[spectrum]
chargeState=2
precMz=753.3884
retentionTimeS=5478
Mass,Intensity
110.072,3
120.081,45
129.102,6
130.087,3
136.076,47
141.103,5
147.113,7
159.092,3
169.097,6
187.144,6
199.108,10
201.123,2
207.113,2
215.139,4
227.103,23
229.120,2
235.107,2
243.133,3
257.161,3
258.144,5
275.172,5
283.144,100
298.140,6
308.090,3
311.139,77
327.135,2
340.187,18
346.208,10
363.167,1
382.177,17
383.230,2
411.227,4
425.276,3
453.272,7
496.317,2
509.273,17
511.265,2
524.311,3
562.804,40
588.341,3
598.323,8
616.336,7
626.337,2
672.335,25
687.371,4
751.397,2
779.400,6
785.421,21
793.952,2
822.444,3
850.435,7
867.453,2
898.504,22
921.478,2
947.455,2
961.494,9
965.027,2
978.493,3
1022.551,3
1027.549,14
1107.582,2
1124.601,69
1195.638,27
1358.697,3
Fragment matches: imm. F (120.081), y1-H2O (129.102), y1-NH3 (130.087), imm. Y (136.076), internal AP-CO (141.103), y1 (147.113), internal AP (169.097), internal PE-CO (199.108), internal YA-CO (207.113), internal EL-CO (215.139), internal PE (227.103), internal YA (235.107), internal EL (243.133), y2-H2O (257.161), y2-NH3 (258.144), y2 (275.172), a2 (283.144), internal APE (298.140), b2 (311.139), internal YY (327.135), internal PEL (340.187), y3 (346.208), internal YAQ (363.167), b3 (382.177), internal APEL (411.227), internal PELL (453.272), y4 (509.273), y9++ (562.804), y10++ (598.323), internal PELLY (616.336), y5 (672.335), internal PELLYY (779.400), y6 (785.421), y7 (898.504), y8 (1027.549), y9-NH3 (1107.582), y9 (1124.601), y10 (1195.638), y11 (1358.697)
What it could be: {"FYAPELLYYAQK": 0.99}
Modifications: none; Chemical formula: C75H104N14O19; Calculated mass: 1504.7602 Da; Explained intensity: 90%; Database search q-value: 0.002; From protein: Albumin (ALB, P49065); Organism: Oryctolagus cuniculus; Neutral mass: 1504.762 Da; Specificity: one end was not made by the enzyme; Stretches of unproven order: none

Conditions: Conditions of this sample: organism: Ixodes scapularis; material: saliva. Proteolytic enzyme: trypsin. Spectrometer: Q Exactive.